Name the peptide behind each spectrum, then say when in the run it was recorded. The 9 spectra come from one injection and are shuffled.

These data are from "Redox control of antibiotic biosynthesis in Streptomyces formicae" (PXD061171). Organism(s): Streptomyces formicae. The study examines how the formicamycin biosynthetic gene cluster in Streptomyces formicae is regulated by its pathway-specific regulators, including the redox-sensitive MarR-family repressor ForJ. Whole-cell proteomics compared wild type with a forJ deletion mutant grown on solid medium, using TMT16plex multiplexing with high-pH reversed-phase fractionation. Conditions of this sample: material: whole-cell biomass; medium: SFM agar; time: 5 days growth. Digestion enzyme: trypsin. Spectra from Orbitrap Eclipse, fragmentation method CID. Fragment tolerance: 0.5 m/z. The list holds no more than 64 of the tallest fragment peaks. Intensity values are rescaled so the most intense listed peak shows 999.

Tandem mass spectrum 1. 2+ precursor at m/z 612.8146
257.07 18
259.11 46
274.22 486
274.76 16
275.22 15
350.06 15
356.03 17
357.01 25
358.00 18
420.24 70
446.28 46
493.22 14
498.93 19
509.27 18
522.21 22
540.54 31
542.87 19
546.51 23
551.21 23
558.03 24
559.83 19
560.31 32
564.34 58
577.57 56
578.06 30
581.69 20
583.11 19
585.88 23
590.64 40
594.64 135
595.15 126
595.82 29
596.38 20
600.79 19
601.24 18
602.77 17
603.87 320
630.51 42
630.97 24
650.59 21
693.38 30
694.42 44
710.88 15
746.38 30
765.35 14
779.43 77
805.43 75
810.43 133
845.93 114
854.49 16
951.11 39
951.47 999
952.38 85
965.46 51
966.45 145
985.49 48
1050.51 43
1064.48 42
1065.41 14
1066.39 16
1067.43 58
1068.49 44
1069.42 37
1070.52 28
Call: [TMTpro]-DMVEGDVR (prob. 0.95)
What each peak is:
257.07 18 ?
259.11 46 ?
274.22 486 y(2)
274.76 16 ?
275.22 15 ?
350.06 15 ?
356.03 17 ?
357.01 25 ?
358.00 18 ?
420.24 70 b(1)
446.28 46 y(4)
493.22 14 ?
498.93 19 ?
509.27 18 ?
522.21 22 ?
540.54 31 ?
542.87 19 ?
546.51 23 ?
551.21 23 b(2)
558.03 24 ?
559.83 19 ?
560.31 32 ?
564.34 58 ?
577.57 56 ?
578.06 30 ?
581.69 20 ?
583.11 19 ?
585.88 23 ?
590.64 40 ?
594.64 135 ?
595.15 126 ?
595.82 29 ?
596.38 20 ?
600.79 19 ?
601.24 18 ?
602.77 17 ?
603.87 320 precursor-H2O++
630.51 42 ?
630.97 24 ?
650.59 21 ?
693.38 30 ?
694.42 44 ?
710.88 15 ?
746.38 30 ?
765.35 14 ?
779.43 77 b(4)
805.43 75 y(7)
810.43 133 ?
845.93 114 ?
854.49 16 ?
951.11 39 ?
951.47 999 b(6)
952.38 85 b(6) iso1
965.46 51 ?
966.45 145 ?
985.49 48 ?
1050.51 43 b(7)
1064.48 42 ?
1065.41 14 ?
1066.39 16 ?
1067.43 58 ?
1068.49 44 ?
1069.42 37 ?
1070.52 28 ?
tR = 48.4 min

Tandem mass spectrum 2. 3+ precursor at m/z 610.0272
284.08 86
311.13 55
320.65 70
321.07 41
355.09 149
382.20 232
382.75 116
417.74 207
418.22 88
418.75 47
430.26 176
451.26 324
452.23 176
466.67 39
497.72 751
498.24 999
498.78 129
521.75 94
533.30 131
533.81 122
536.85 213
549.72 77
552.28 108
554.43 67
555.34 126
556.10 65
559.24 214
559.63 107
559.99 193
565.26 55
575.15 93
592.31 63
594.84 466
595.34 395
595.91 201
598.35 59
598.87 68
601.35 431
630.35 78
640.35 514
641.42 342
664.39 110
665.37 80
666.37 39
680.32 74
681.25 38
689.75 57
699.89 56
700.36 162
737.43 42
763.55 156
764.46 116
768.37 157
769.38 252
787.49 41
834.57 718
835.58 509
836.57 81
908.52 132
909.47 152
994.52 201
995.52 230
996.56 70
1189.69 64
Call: [TMTpro]-FVLVAPEGAPLPTGR (prob. 0.99)
What each peak is:
284.08 86 ?
311.13 55 ?
320.65 70 y(6)++
321.07 41 ?
355.09 149 ?
382.20 232 b(4)++
382.75 116 ?
417.74 207 b(5)++
418.22 88 ?
418.75 47 ?
430.26 176 y(4)
451.26 324 ?
452.23 176 ?
466.67 39 ?
497.72 751 ?
498.24 999 y(10)++
498.78 129 ?
521.75 94 ?
533.30 131 y(11)++ or b(2)-H2O
533.81 122 ?
536.85 213 ?
549.72 77 ?
552.28 108 ?
554.43 67 ?
555.34 126 ?
556.10 65 ?
559.24 214 b(8)++
559.63 107 ?
559.99 193 ?
565.26 55 ?
575.15 93 ?
592.31 63 ?
594.84 466 b(9)++
595.34 395 ?
595.91 201 ?
598.35 59 ?
598.87 68 ?
601.35 431 ?
630.35 78 y(13)-H2O++
640.35 514 y(6)
641.42 342 ?
664.39 110 b(3)
665.37 80 ?
666.37 39 ?
680.32 74 ?
681.25 38 ?
689.75 57 ?
699.89 56 ?
700.36 162 b(11)++
737.43 42 ?
763.55 156 b(4)
764.46 116 ?
768.37 157 y(8)
769.38 252 ?
787.49 41 ?
834.57 718 b(5)
835.58 509 ?
836.57 81 ?
908.52 132 ?
909.47 152 ?
994.52 201 y(10)
995.52 230 ?
996.56 70 ?
1189.69 64 ?
tR = 86.2 min

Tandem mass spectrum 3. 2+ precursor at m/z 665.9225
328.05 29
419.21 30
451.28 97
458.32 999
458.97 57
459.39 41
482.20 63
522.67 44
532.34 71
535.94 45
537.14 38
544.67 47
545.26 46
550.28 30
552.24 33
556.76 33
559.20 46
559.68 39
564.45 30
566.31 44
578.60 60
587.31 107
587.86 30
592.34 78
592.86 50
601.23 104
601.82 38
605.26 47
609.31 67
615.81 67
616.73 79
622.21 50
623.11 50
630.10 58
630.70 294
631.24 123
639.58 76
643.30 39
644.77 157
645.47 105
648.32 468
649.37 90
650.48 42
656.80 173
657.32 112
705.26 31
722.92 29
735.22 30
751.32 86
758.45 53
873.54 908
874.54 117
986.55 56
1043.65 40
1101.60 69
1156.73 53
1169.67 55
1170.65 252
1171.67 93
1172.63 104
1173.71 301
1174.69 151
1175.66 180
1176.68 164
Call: [TMTpro]-GGLILDIGLR (prob. 0.99)
What each peak is:
328.05 29 ?
419.21 30 b(2)
451.28 97 ?
458.32 999 y(4)
458.97 57 ?
459.39 41 ?
482.20 63 ?
522.67 44 ?
532.34 71 b(3)
535.94 45 ?
537.14 38 ?
544.67 47 ?
545.26 46 ?
550.28 30 ?
552.24 33 ?
556.76 33 ?
559.20 46 ?
559.68 39 ?
564.45 30 ?
566.31 44 ?
578.60 60 ?
587.31 107 ?
587.86 30 ?
592.34 78 ?
592.86 50 ?
601.23 104 ?
601.82 38 ?
605.26 47 ?
609.31 67 ?
615.81 67 ?
616.73 79 ?
622.21 50 ?
623.11 50 ?
630.10 58 ?
630.70 294 ?
631.24 123 ?
639.58 76 ?
643.30 39 ?
644.77 157 ?
645.47 105 b(4)
648.32 468 ?
649.37 90 ?
650.48 42 ?
656.80 173 precursor-H2O++
657.32 112 ?
705.26 31 ?
722.92 29 ?
735.22 30 ?
751.32 86 ?
758.45 53 b(5)
873.54 908 b(6)
874.54 117 b(6) iso1
986.55 56 b(7)
1043.65 40 b(8)
1101.60 69 ?
1156.73 53 b(9)
1169.67 55 ?
1170.65 252 ?
1171.67 93 ?
1172.63 104 ?
1173.71 301 ?
1174.69 151 ?
1175.66 180 ?
1176.68 164 ?
tR = 90.5 min

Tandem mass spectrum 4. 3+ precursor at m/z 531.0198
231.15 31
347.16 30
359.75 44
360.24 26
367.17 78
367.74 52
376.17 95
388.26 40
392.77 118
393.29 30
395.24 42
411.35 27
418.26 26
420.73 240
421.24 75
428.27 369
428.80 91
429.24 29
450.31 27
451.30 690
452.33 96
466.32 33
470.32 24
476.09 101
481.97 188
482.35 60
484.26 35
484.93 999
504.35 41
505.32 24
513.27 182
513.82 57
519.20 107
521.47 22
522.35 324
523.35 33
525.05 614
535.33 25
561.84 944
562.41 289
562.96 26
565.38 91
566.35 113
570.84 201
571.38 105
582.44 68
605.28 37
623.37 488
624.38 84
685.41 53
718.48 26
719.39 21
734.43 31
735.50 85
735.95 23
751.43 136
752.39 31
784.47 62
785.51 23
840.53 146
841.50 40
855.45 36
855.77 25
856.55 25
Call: [TMTpro]-GLPIVALTAK[TMTpro] (prob. 0.99)
What each peak is:
231.15 31 ?
347.16 30 ?
359.75 44 ?
360.24 26 ?
367.17 78 ?
367.74 52 ?
376.17 95 ?
388.26 40 ?
392.77 118 b(5)++
393.29 30 ?
395.24 42 ?
411.35 27 ?
418.26 26 ?
420.73 240 ?
421.24 75 ?
428.27 369 b(6)++
428.80 91 ?
429.24 29 ?
450.31 27 ?
451.30 690 y(1)
452.33 96 y(1) iso1
466.32 33 ?
470.32 24 ?
476.09 101 b(7)-H2O++
481.97 188 ?
482.35 60 ?
484.26 35 ?
484.93 999 b(7)++
504.35 41 ?
505.32 24 ?
513.27 182 ?
513.82 57 ?
519.20 107 ?
521.47 22 ?
522.35 324 y(2)
523.35 33 y(2) iso1
525.05 614 precursor-H2O+++
535.33 25 ?
561.84 944 b(9)-H2O++
562.41 289 ?
562.96 26 ?
565.38 91 ?
566.35 113 ?
570.84 201 b(9)++
571.38 105 ?
582.44 68 ?
605.28 37 ?
623.37 488 y(3)
624.38 84 y(3) iso1
685.41 53 b(4)
718.48 26 y(4)-H2O
719.39 21 ?
734.43 31 ?
735.50 85 ?
735.95 23 ?
751.43 136 ?
752.39 31 ?
784.47 62 b(5)
785.51 23 b(5) iso1
840.53 146 ?
841.50 40 ?
855.45 36 b(6)
855.77 25 ?
856.55 25 ?
tR = 88.5 min

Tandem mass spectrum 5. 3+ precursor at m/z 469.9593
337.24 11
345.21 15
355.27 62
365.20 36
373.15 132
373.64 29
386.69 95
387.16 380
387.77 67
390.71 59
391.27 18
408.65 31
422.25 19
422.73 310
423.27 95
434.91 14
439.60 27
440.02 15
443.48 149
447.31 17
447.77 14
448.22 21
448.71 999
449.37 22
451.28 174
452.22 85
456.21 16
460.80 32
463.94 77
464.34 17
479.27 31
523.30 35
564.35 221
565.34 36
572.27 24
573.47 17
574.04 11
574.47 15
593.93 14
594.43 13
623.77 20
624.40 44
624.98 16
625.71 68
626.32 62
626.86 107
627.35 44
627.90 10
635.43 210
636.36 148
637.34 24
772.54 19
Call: [TMTpro]-M[Oxidation]ALHAIK[TMTpro] (prob. 0.99)
What each peak is:
337.24 11 ?
345.21 15 ?
355.27 62 ?
365.20 36 ?
373.15 132 ?
373.64 29 ?
386.69 95 y(4)++
387.16 380 ?
387.77 67 ?
390.71 59 ?
391.27 18 ?
408.65 31 ?
422.25 19 ?
422.73 310 b(5)++
423.27 95 ?
434.91 14 ?
439.60 27 ?
440.02 15 ?
443.48 149 y(5)++
447.31 17 ?
447.77 14 ?
448.22 21 ?
448.71 999 ?
449.37 22 ?
451.28 174 y(1)
452.22 85 ?
456.21 16 ?
460.80 32 ?
463.94 77 ?
464.34 17 ?
479.27 31 ?
523.30 35 b(2)
564.35 221 y(2)
565.34 36 y(2) iso1
572.27 24 ?
573.47 17 ?
574.04 11 ?
574.47 15 ?
593.93 14 ?
594.43 13 ?
623.77 20 ?
624.40 44 ?
624.98 16 ?
625.71 68 ?
626.32 62 ?
626.86 107 ?
627.35 44 ?
627.90 10 ?
635.43 210 y(3)
636.36 148 ?
637.34 24 ?
772.54 19 ?
tR = 49.9 min

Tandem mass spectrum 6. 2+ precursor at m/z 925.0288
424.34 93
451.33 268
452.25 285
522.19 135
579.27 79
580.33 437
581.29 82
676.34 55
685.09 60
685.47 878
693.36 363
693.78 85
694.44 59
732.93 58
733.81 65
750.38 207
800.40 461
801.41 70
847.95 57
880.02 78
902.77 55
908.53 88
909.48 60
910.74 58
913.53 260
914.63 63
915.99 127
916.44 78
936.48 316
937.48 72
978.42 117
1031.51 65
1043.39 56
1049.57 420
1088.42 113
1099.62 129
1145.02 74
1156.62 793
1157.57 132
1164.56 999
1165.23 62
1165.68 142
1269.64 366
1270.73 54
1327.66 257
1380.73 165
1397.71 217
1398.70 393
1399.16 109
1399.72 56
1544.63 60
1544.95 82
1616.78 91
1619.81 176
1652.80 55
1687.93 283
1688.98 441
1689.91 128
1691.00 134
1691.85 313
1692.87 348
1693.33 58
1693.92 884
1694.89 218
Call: [TMTpro]-FQLGWLDYAK[TMTpro] (prob. 0.99)
What each peak is:
424.34 93 a(1)
451.33 268 y(1)
452.25 285 b(1)
522.19 135 y(2)
579.27 79 y(7)++
580.33 437 b(2)
581.29 82 b(2) iso1
676.34 55 b(3)-NH3
685.09 60 ?
685.47 878 y(3)
693.36 363 b(3)
693.78 85 ?
694.44 59 ?
732.93 58 ?
733.81 65 ?
750.38 207 b(4)
800.40 461 y(4)
801.41 70 y(4) iso1
847.95 57 ?
880.02 78 ?
902.77 55 ?
908.53 88 a(5)
909.48 60 ?
910.74 58 ?
913.53 260 y(5)
914.63 63 y(5) iso1
915.99 127 precursor-H2O++
916.44 78 ?
936.48 316 b(5)
937.48 72 b(5) iso1
978.42 117 ?
1031.51 65 b(6)-H2O
1043.39 56 ?
1049.57 420 b(6)
1088.42 113 ?
1099.62 129 y(6)
1145.02 74 ?
1156.62 793 y(7)
1157.57 132 y(7) iso1
1164.56 999 b(7)
1165.23 62 ?
1165.68 142 ?
1269.64 366 y(8)
1270.73 54 y(8) iso1
1327.66 257 b(8)
1380.73 165 b(9)-H2O or y(9)-NH3
1397.71 217 y(9)
1398.70 393 b(9)
1399.16 109 ?
1399.72 56 ?
1544.63 60 ?
1544.95 82 ?
1616.78 91 ?
1619.81 176 ?
1652.80 55 ?
1687.93 283 ?
1688.98 441 ?
1689.91 128 ?
1691.00 134 ?
1691.85 313 ?
1692.87 348 ?
1693.33 58 ?
1693.92 884 ?
1694.89 218 ?
tR = 96.2 min

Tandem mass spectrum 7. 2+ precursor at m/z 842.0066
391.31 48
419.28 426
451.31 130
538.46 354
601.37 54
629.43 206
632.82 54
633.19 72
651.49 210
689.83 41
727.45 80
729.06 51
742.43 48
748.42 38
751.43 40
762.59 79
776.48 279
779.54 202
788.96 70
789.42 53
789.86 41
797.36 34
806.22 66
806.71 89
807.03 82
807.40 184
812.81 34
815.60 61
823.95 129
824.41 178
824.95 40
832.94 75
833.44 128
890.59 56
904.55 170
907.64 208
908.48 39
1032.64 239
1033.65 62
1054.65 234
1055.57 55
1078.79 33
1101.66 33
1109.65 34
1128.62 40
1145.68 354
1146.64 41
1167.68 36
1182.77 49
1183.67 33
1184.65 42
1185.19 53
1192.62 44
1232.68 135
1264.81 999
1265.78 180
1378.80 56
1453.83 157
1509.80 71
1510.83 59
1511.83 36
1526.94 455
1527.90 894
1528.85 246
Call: [TMTpro]-NPLFQQISK[TMTpro] (prob. 0.99)
What each peak is:
391.31 48 a(1)
419.28 426 b(1)
451.31 130 y(1)
538.46 354 y(2)
601.37 54 a(3)
629.43 206 b(3)
632.82 54 y(8)++
633.19 72 ?
651.49 210 y(3)
689.83 41 ?
727.45 80 ?
729.06 51 ?
742.43 48 ?
748.42 38 ?
751.43 40 ?
762.59 79 y(4)-NH3
776.48 279 b(4)
779.54 202 y(4)
788.96 70 ?
789.42 53 ?
789.86 41 ?
797.36 34 ?
806.22 66 ?
806.71 89 ?
807.03 82 ?
807.40 184 ?
812.81 34 ?
815.60 61 ?
823.95 129 ?
824.41 178 ?
824.95 40 ?
832.94 75 ?
833.44 128 ?
890.59 56 y(5)-NH3
904.55 170 b(5)
907.64 208 y(5)
908.48 39 y(5) iso1
1032.64 239 b(6)
1033.65 62 b(6) iso1
1054.65 234 y(6)
1055.57 55 y(6) iso1
1078.79 33 ?
1101.66 33 ?
1109.65 34 ?
1128.62 40 b(7)-NH3
1145.68 354 b(7)
1146.64 41 b(7) iso1
1167.68 36 y(7)
1182.77 49 ?
1183.67 33 ?
1184.65 42 ?
1185.19 53 ?
1192.62 44 ?
1232.68 135 b(8)
1264.81 999 y(8)
1265.78 180 y(8) iso1
1378.80 56 ?
1453.83 157 ?
1509.80 71 ?
1510.83 59 ?
1511.83 36 ?
1526.94 455 ?
1527.90 894 ?
1528.85 246 ?
tR = 77.5 min

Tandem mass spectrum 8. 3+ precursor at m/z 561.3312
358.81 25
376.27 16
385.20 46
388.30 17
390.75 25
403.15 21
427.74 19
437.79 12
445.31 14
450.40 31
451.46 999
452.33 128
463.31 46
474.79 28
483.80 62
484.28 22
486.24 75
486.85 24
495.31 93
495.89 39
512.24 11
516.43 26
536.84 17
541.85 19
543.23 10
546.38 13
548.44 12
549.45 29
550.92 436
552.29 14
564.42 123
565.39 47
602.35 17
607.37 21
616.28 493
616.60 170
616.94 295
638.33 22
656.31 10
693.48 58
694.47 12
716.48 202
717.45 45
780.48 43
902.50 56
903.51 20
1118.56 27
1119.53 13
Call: [TMTpro]-ASPGVWSEIK[TMTpro] (prob. 0.99)
What each peak is:
358.81 25 b(5)++
376.27 16 b(1)
385.20 46 ?
388.30 17 ?
390.75 25 y(4)++
403.15 21 ?
427.74 19 ?
437.79 12 ?
445.31 14 ?
450.40 31 ?
451.46 999 y(1)
452.33 128 y(1) iso1
463.31 46 b(2)
474.79 28 y(5)-H2O++
483.80 62 y(5)++
484.28 22 ?
486.24 75 b(7)-H2O++
486.85 24 ?
495.31 93 b(7)++
495.89 39 ?
512.24 11 ?
516.43 26 ?
536.84 17 ?
541.85 19 ?
543.23 10 ?
546.38 13 ?
548.44 12 ?
549.45 29 ?
550.92 436 b(8)-H2O++
552.29 14 ?
564.42 123 y(2)
565.39 47 y(2) iso1
602.35 17 ?
607.37 21 b(9)-H2O++
616.28 493 b(9)++
616.60 170 ?
616.94 295 ?
638.33 22 ?
656.31 10 ?
693.48 58 y(3)
694.47 12 y(3) iso1
716.48 202 b(5)
717.45 45 b(5) iso1
780.48 43 y(4)
902.50 56 b(6)
903.51 20 b(6) iso1
1118.56 27 b(8)
1119.53 13 b(8) iso1
tR = 74.5 min

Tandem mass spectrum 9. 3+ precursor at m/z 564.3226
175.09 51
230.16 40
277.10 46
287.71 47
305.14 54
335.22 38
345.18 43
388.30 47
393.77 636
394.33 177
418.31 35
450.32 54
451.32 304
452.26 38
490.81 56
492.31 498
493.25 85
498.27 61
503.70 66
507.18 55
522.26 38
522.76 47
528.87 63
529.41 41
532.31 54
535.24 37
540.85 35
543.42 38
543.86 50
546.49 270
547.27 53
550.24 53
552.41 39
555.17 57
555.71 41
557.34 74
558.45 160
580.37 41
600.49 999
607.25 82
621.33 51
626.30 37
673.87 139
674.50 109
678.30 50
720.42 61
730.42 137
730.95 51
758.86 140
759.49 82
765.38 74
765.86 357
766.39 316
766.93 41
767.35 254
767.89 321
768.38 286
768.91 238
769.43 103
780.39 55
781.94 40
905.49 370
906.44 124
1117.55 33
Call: [TMTpro]-LRPDGQLDFLGR (prob. 0.99)
What each peak is:
175.09 51 y(1)
230.16 40 ?
277.10 46 ?
287.71 47 b(2)++
305.14 54 ?
335.22 38 ?
345.18 43 y(3)
388.30 47 ?
393.77 636 b(4)++
394.33 177 ?
418.31 35 b(1)
450.32 54 ?
451.32 304 ?
452.26 38 ?
490.81 56 ?
492.31 498 y(4)
493.25 85 y(4) iso1
498.27 61 ?
503.70 66 ?
507.18 55 ?
522.26 38 ?
522.76 47 ?
528.87 63 ?
529.41 41 ?
532.31 54 ?
535.24 37 ?
540.85 35 ?
543.42 38 ?
543.86 50 ?
546.49 270 a(2)
547.27 53 ?
550.24 53 ?
552.41 39 ?
555.17 57 ?
555.71 41 ?
557.34 74 b(2)-NH3
558.45 160 precursor-H2O+++
580.37 41 ?
600.49 999 b(8)++
607.25 82 y(5)
621.33 51 ?
626.30 37 ?
673.87 139 b(9)++
674.50 109 ?
678.30 50 ?
720.42 61 y(6)
730.42 137 b(10)++
730.95 51 ?
758.86 140 b(11)++
759.49 82 ?
765.38 74 ?
765.86 357 ?
766.39 316 ?
766.93 41 ?
767.35 254 ?
767.89 321 ?
768.38 286 b(4)-H2O
768.91 238 ?
769.43 103 ?
780.39 55 ?
781.94 40 ?
905.49 370 y(8)
906.44 124 y(8) iso1
1117.55 33 y(10)
tR = 74.4 min